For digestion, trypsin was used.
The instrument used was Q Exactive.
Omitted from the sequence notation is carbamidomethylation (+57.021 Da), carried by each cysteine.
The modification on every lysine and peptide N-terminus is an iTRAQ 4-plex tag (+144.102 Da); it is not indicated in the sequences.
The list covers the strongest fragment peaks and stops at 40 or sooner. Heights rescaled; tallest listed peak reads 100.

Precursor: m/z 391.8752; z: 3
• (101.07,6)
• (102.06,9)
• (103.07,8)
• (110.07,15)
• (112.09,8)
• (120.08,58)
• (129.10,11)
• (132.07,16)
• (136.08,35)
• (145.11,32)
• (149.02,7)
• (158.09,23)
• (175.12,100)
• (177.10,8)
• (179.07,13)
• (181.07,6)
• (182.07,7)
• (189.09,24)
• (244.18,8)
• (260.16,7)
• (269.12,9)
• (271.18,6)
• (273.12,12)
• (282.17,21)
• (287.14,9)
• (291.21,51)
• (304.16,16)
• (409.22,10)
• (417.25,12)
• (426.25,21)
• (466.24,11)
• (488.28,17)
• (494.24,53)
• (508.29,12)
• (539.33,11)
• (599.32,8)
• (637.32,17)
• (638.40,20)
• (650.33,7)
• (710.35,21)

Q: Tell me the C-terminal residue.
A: It is arginine (R).

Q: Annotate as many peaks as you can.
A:
m/z 175.12: y1
m/z 304.16: y2
m/z 417.25: y3
m/z 488.28: y4
m/z 282.17: b1
m/z 158.09: y1-17
m/z 287.14: y2-17
m/z 599.32: y5-17
m/z 101.07: Imm-Q
m/z 102.06: Imm-E
m/z 110.07: Imm-H
m/z 112.09: Imm-R-17
m/z 120.08: Imm-F
m/z 145.11: whole tag

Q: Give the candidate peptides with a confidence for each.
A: HFEQAIER
Estimated probability: 0.99

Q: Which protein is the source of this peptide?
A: Mitochondrial inner membrane m-AAA protease component AFG3L1 (Afg3l1, Q920A7), residues 536 to 543 (not unique: other genes encoding it, 1).